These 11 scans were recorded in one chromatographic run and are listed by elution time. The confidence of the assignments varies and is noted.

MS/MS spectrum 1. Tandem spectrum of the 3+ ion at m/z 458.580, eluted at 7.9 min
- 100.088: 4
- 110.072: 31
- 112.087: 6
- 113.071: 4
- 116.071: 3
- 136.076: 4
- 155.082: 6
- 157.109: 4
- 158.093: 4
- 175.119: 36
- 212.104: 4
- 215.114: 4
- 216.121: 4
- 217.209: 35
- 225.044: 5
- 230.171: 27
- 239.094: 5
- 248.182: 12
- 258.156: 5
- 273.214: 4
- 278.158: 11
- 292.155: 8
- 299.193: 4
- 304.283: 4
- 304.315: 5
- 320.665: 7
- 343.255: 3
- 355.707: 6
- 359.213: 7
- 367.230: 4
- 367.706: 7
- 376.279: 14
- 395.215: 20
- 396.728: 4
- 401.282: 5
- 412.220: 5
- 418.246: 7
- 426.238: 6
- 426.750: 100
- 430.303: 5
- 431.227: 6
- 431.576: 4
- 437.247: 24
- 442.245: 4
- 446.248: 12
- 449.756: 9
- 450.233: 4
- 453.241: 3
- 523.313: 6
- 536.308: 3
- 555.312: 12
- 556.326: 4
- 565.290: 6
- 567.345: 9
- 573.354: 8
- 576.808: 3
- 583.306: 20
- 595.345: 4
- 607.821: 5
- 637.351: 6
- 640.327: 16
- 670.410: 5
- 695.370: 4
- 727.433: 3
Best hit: (+229.16)-ESHGPNM(+15.99)K(+229.16) (confident, 99%)
PTMs: a TMT 6/10/11-plex tag on the N-terminus, oxidation on M7 and a TMT 6/10/11-plex tag on K8; Theoretical neutral mass: 1372.7175 Da; Observed mass: 1372.718 Da
Interpreted peaks: 376.279 (y1), 523.313 (y2), 637.351 (y3), 367.706 (y4++), 359.213 (b1), 446.248 (b2), 583.306 (b3), 292.155 (b3++), 640.327 (b4), 320.665 (b4++), 573.354 (y3-CH4SO), 670.410 (y4-CH4SO), 727.433 (y5-CH4SO), 565.290 (b3-H2O), 418.246 (a2), 555.312 (a3), 437.247 (p-CH4SO+++), 110.072 (H immonium), 230.171 (cleaved tag)

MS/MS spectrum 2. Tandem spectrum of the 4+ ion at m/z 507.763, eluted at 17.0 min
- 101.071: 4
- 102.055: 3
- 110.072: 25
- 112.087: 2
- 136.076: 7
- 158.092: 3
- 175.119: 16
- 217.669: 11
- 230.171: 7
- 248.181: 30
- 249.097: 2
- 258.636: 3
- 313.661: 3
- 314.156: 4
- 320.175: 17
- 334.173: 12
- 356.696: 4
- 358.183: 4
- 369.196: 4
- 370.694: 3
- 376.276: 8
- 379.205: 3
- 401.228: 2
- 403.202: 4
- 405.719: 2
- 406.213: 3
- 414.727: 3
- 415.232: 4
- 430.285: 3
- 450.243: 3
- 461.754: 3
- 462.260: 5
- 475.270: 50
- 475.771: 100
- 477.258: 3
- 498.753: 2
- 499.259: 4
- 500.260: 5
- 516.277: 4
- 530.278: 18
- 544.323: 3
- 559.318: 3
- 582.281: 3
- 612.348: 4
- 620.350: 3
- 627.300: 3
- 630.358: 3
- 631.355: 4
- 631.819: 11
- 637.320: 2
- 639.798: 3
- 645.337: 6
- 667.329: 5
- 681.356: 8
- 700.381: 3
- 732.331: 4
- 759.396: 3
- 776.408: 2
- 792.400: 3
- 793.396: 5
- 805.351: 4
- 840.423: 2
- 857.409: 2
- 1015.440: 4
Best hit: unknown
Observed mass: 2027.023 Da

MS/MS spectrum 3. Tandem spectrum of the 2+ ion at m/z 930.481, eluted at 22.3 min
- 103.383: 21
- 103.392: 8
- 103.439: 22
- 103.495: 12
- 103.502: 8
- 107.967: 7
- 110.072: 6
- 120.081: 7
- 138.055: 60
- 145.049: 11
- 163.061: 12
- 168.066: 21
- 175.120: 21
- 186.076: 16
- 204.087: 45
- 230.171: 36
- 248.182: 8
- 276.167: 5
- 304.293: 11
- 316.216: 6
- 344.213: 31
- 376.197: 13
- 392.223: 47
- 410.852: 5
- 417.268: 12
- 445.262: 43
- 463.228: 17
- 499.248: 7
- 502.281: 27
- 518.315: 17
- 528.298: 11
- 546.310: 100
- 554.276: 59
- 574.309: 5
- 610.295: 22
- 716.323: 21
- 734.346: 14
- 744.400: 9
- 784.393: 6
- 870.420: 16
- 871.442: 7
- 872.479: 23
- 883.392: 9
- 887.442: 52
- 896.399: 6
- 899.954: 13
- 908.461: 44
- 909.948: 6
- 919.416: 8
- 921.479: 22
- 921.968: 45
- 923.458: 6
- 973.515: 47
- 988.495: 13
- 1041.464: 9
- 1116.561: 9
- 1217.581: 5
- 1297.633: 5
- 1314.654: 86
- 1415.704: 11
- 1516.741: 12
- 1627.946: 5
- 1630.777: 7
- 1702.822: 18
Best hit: (+229.16)-NTTPTGATPPAGMASTR (confident, 99%)
PTMs: a TMT 6/10/11-plex tag on the N-terminus; Theoretical neutral mass: 1858.9410 Da; Observed mass: 1858.947 Da
Interpreted peaks: 175.120 (y1), 276.167 (y2), 887.442 (y9), 988.495 (y10), 1116.561 (y12), 1217.581 (y13), 1314.654 (y14), 1415.704 (y15), 1516.741 (y16), 344.213 (b1), 445.262 (b2), 546.310 (b3), 744.400 (b5), 872.479 (b7), 973.515 (b8), 870.420 (y9-NH3), 1297.633 (y14-NH3), 528.298 (b3-H2O), 784.393 (b6-NH3), 316.216 (a1), 417.268 (a2), 518.315 (a3), 921.479 (p-H2O++), 921.968 (p-NH3++), 230.171 (cleaved tag)

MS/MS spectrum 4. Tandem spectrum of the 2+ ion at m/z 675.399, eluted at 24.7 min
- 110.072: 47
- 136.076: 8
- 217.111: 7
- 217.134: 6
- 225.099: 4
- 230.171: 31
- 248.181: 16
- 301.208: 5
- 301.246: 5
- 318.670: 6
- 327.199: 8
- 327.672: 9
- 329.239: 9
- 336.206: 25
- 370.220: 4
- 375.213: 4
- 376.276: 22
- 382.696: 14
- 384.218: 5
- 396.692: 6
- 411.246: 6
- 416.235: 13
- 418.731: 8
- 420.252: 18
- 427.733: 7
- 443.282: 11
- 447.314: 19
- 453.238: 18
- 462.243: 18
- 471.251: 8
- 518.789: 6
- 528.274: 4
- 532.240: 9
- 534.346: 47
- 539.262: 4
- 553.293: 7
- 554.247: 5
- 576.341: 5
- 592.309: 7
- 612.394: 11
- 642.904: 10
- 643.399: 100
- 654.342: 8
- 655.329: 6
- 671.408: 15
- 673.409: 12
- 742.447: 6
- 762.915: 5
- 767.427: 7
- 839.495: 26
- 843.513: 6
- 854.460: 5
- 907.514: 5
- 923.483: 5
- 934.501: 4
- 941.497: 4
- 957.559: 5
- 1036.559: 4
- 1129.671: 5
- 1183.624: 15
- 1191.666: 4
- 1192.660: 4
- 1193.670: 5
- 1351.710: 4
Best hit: unknown
Observed mass: 1348.783 Da
Part of the spectrum fits: (+229.16)-ADHTLSSLEPAHSAK(+229.16) (3+), giving 376.276 (y1), 416.235 (b2), 447.314 (y2), 534.346 (y3), 553.293 (b3), 654.342 (b4), 671.408 (y4), 767.427 (b5), 839.495 (y6), 854.460 (b6), 1351.710 (b11)

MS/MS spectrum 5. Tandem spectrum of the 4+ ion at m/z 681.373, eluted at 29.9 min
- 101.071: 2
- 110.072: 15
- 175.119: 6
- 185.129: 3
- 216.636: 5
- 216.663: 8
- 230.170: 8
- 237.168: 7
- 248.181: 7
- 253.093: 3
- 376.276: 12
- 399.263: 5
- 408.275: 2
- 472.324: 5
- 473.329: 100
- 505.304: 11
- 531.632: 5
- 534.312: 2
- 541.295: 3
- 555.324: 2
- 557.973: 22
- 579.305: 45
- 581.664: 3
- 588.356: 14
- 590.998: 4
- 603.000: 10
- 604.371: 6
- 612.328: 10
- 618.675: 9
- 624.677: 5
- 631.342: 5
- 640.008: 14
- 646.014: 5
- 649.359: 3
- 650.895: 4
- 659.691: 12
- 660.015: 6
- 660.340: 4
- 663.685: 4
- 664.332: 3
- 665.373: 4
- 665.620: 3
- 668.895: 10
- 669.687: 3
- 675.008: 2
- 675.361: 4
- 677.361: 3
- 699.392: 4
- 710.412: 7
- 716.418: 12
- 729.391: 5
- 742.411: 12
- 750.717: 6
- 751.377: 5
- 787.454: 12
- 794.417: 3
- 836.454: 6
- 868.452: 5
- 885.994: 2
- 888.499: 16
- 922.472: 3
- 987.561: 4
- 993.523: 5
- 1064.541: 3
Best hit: (+229.16)-QLVARPDVVEM(+15.99)HDVTAQDPK(+229.16) (confident, 99%)
PTMs: a TMT 6/10/11-plex tag on the N-terminus, oxidation on M11 and a TMT 6/10/11-plex tag on K20; Theoretical neutral mass: 2721.4525 Da; Observed mass: 2721.463 Da
Interpreted peaks: 376.276 (y1), 473.329 (y2), 237.168 (y2++), 588.356 (y3), 716.418 (y4), 787.454 (y5), 888.499 (y6), 987.561 (y7), 399.263 (b5++), 505.304 (b7++), 604.371 (b9++), 668.895 (b10++), 742.411 (b11++), 868.452 (b13++), 579.305 (b13+++), 612.328 (b14+++), 646.014 (b15+++), 669.687 (b16+++), 750.717 (b18+++), 699.392 (y4-NH3), 665.373 (p-CH4SO++++), 253.093 (int. HD), 101.071 (Q immonium), 110.072 (H immonium), 230.170 (cleaved tag), 665.620 (p-CH4SO++++ M+1)

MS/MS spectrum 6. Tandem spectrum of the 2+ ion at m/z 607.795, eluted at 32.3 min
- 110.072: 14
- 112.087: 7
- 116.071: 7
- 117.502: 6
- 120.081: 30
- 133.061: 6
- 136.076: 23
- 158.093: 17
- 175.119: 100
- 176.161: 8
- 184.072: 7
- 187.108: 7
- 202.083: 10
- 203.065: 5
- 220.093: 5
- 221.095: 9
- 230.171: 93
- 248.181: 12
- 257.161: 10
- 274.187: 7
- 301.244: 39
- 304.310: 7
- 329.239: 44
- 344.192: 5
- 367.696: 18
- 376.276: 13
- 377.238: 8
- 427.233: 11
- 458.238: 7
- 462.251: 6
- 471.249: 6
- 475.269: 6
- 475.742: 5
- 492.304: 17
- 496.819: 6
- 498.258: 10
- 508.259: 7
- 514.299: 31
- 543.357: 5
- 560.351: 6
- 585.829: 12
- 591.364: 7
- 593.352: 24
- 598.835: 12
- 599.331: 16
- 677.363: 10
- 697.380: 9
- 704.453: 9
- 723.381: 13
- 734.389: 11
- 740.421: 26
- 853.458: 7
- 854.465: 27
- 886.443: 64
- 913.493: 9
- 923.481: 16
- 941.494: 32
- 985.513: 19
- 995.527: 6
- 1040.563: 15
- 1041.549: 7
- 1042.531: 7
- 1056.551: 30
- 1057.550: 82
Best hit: unassigned
Observed mass: 1213.575 Da
Part of the spectrum fits: (+229.16)-VYTFNSVR (2+), giving 175.119 (y1), 274.187 (y2), 492.304 (b2), 593.352 (b3), 723.381 (y6), 740.421 (b4), 854.465 (b5), 886.443 (y7), 941.494 (b6), 1040.563 (b7)

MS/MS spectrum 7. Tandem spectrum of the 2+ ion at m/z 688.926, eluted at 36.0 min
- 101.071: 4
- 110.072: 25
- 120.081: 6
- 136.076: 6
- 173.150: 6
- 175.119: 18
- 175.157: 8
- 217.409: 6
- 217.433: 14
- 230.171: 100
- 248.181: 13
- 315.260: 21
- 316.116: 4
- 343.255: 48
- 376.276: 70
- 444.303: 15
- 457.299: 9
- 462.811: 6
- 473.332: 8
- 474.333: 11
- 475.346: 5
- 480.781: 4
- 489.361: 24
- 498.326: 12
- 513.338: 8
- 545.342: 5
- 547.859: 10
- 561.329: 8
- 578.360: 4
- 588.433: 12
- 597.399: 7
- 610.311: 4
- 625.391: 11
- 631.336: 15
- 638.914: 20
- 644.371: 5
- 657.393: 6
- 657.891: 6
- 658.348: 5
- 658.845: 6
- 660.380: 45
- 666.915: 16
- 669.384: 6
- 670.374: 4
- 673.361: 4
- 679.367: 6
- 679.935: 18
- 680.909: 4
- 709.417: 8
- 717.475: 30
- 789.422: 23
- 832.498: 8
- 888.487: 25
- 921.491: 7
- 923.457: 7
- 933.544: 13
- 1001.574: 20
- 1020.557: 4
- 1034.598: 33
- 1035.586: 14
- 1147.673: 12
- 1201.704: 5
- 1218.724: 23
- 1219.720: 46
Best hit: (+229.16)-LTTDEVIK(+229.16) (confident, 99%)
PTMs: a TMT 6/10/11-plex tag on the N-terminus and a TMT 6/10/11-plex tag on K8; Theoretical neutral mass: 1375.8328 Da; Observed mass: 1375.837 Da
Interpreted peaks: 376.276 (y1), 489.361 (y2), 588.433 (y3), 717.475 (y4), 832.498 (y5), 933.544 (y6), 1034.598 (y7), 343.255 (b1), 444.303 (b2), 545.342 (b3), 660.380 (b4), 789.422 (b5), 888.487 (b6), 1001.574 (b7), 315.260 (a1), 230.171 (cleaved tag)

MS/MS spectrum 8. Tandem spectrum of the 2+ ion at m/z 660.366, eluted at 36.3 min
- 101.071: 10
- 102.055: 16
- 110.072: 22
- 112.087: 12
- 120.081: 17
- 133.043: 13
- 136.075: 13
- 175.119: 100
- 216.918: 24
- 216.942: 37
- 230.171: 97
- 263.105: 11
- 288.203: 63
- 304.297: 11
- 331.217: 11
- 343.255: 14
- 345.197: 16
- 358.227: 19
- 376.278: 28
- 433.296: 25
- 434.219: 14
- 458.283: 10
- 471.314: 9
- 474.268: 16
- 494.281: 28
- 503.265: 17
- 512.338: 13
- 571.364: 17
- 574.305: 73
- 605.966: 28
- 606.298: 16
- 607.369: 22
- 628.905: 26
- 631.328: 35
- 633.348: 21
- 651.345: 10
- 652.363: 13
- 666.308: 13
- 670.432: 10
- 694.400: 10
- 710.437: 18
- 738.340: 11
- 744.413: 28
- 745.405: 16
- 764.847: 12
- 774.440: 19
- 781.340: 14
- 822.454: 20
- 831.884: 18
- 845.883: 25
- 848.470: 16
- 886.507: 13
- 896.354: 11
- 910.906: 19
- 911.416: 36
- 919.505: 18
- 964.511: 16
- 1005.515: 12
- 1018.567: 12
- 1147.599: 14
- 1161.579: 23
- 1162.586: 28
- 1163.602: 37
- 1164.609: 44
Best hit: (+229.16)-DLIVSEMQR (leaning, 65%)
Observed mass: 1318.717 Da
Interpreted peaks: 175.119 (y1), 434.219 (y3), 345.197 (b1), 458.283 (b2), 571.364 (b3), 670.432 (b4), 886.507 (b6), 101.071 (Q immonium), 102.055 (E immonium), 112.087 (R-NH3 immonium), 230.171 (cleaved tag)

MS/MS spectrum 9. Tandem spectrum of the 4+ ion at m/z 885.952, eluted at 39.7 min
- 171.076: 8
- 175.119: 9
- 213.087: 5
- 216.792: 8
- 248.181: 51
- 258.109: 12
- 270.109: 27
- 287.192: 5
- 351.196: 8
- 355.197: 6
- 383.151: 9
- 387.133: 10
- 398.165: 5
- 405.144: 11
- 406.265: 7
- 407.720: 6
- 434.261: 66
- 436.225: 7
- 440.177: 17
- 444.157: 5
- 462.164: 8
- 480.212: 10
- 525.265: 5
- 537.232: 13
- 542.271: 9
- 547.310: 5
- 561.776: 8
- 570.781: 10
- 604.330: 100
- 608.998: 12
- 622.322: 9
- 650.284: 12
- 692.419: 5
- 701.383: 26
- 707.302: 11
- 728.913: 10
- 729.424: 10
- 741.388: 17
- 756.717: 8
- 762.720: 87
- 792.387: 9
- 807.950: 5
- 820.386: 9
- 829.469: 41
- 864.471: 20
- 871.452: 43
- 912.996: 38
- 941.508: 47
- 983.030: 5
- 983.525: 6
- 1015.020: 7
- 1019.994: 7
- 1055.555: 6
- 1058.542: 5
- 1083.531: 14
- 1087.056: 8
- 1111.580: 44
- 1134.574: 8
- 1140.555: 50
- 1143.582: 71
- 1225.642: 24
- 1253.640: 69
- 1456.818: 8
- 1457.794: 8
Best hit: none found
Observed mass: 3539.779 Da

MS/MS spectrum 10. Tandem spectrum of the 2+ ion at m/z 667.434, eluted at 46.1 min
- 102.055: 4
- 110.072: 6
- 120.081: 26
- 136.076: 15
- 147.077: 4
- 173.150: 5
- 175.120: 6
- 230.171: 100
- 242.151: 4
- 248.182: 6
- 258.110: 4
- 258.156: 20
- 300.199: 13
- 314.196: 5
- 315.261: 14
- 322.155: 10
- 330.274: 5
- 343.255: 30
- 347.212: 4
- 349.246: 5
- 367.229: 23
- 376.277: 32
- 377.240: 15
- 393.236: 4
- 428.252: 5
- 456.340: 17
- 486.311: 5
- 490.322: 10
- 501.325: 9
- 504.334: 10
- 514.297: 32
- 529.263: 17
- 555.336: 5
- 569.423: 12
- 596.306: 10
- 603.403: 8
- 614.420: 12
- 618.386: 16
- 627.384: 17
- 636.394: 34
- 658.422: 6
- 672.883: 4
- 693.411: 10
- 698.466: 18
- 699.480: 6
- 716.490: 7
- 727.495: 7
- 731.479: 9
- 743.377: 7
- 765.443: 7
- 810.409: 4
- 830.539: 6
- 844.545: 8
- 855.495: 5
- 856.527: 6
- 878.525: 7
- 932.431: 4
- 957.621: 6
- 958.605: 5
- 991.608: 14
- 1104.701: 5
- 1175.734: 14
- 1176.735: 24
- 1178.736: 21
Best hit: (+229.16)-FIQLVQK(+229.16) (fairly confident, 90%)
PTMs: a TMT 6/10/11-plex tag on the N-terminus and a TMT 6/10/11-plex tag on K7; Theoretical neutral mass: 1332.8535 Da; Observed mass: 1332.853 Da
Interpreted peaks: 376.277 (y1), 504.334 (y2), 603.403 (y3), 716.490 (y4), 844.545 (y5), 957.621 (y6), 377.240 (b1), 490.322 (b2), 618.386 (b3), 731.479 (b4), 830.539 (b5), 958.605 (b6), 349.246 (a1), 658.422 (p-H2O++), 120.081 (F immonium), 230.171 (cleaved tag)

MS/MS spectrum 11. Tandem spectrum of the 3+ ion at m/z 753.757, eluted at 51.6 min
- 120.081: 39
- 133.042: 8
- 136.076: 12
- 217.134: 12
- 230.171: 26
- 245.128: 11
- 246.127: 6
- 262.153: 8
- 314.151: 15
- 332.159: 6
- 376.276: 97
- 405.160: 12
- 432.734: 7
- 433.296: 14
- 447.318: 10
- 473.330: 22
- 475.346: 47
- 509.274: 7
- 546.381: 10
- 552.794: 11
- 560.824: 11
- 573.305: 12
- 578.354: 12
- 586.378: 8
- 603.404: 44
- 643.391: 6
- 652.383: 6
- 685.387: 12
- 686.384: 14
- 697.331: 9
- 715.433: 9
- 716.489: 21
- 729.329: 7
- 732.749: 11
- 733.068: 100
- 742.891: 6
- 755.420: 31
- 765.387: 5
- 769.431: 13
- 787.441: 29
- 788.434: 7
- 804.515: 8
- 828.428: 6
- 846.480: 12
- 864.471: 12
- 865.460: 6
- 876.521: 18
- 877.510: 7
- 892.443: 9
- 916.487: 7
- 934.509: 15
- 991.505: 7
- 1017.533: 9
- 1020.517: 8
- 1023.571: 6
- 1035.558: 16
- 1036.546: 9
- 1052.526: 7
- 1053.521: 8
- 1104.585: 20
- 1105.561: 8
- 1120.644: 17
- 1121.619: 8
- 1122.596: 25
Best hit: none found
Observed mass: 2258.249 Da

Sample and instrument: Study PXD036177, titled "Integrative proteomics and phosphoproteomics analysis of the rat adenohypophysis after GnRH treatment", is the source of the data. Organism: Rattus norvegicus. The sample: material: adenohypophysis; multiplexed conditions: negative control and GnRH (gonadorelin) treated. Digested with trypsin. Tandem mass spectra were obtained on Q Exactive HF by means of HCD fragmentation.